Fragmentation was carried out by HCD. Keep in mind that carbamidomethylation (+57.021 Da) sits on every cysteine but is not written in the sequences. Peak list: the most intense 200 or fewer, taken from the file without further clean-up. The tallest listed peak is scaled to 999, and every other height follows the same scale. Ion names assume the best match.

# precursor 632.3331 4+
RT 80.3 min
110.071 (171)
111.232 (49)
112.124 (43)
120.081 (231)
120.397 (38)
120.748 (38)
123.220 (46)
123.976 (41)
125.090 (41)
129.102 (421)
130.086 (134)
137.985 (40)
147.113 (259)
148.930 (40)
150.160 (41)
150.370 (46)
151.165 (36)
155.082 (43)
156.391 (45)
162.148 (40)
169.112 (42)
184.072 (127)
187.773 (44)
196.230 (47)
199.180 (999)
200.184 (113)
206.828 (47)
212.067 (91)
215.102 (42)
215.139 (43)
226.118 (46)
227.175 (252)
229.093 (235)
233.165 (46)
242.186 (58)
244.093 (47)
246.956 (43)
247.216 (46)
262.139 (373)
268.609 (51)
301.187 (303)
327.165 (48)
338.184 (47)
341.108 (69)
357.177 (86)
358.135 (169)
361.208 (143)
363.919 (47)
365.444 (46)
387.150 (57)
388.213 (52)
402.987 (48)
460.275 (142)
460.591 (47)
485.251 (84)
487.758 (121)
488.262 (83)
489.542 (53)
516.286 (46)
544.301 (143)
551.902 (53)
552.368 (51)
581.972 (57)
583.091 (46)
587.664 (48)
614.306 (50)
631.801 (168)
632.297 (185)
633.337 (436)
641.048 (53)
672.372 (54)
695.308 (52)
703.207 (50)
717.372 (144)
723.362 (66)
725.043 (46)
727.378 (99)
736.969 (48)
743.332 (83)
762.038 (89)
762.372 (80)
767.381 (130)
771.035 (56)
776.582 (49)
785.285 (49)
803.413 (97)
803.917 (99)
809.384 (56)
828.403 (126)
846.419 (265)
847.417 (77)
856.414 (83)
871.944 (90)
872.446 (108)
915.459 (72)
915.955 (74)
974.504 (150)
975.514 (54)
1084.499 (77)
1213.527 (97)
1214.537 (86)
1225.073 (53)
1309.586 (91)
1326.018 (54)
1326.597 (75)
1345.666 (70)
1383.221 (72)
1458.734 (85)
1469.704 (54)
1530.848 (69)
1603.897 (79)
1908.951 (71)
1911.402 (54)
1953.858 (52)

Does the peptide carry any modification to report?
No, none to report.

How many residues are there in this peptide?
It contains 21 residues.

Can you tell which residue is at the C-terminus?
It is lysine (K).

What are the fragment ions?
147.113: y1 +K, 262.139: y2 +D, 361.208: y3 +V, 460.275: y4 +V, 717.372: y6 +QE, 846.419: y7 +E, 974.504: y8 +K, 487.758: y8^2, 544.301: y9^2 +I, 1345.666: y11 +EE, 1458.734: y12 +L, 803.413: y13^2 +F, 871.944: y14^2 +H, 915.459: y15^2 +S, 767.381: y19^3, 227.175: b2 +LI, 129.102: y1-H2O, 130.086: y1-NH3, 828.403: y7-H2O, 199.180: a2, 215.102: internal VD, 229.093: internal NN, 242.186: internal IK, 244.093: internal NE, 357.177: internal NEL, 358.135: internal NNE, 387.150: internal EQE, 485.251: internal LSHF, 110.071: imm(H), 120.081: imm(F), 200.184: a2 M+1, 488.262: y8^2 M+1, 803.917: y13^2 M+1, 847.417: y7 M+1, 872.446: y14^2 M+1, 915.955: y15^2 M+1, 975.514: y8 M+1

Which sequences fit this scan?
LINNELSHFLEEIKEQEVVDK, very high, 99%

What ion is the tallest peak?
For m/z 199.180, the assignment is a2: the first 2 residues (LI), charge 1+, minus CO.

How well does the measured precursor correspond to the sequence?
m/z calculated: 632.3326. Resulting error: +0.8 ppm.

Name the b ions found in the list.
b2.